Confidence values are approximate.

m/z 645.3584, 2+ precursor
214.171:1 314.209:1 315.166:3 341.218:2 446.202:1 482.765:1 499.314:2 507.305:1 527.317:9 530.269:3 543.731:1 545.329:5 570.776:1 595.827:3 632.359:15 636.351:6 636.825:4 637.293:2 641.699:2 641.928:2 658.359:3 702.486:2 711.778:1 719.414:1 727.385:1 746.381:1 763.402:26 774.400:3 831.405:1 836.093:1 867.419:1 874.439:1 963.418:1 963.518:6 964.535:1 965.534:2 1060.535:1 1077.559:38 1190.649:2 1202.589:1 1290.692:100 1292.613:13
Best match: VINK[Lactyl]MSPTSLK, 90%
PTMs: lactylation on K4; Calculated mass: 1288.7061 Da; Precursor mass error: -3.0 ppm; Cleavages seen: 6 of 10; Neutral mass: 1288.702 Da; Order taken from the database: P7-K11
What each peak is:
315.17 internal-NK[Lactyl]
527.32 b4
545.33 y5
595.83 y10 2+
632.36 y6
636.35 precursor-H2O 2+
658.36 b5
727.39 b6-H2O
746.38 y7-NH3
763.40 y7
963.52 y8
1060.54 y9-NH3
1077.56 y9
1190.65 y10

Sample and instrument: Organism: Mus musculus. The sample: material: kidney. The protein sample was treated with trypsin for digestion. Instrument | timsTOF Pro. Processing: isotope clusters collapsed and converted to charge 1; other peaks left as measured.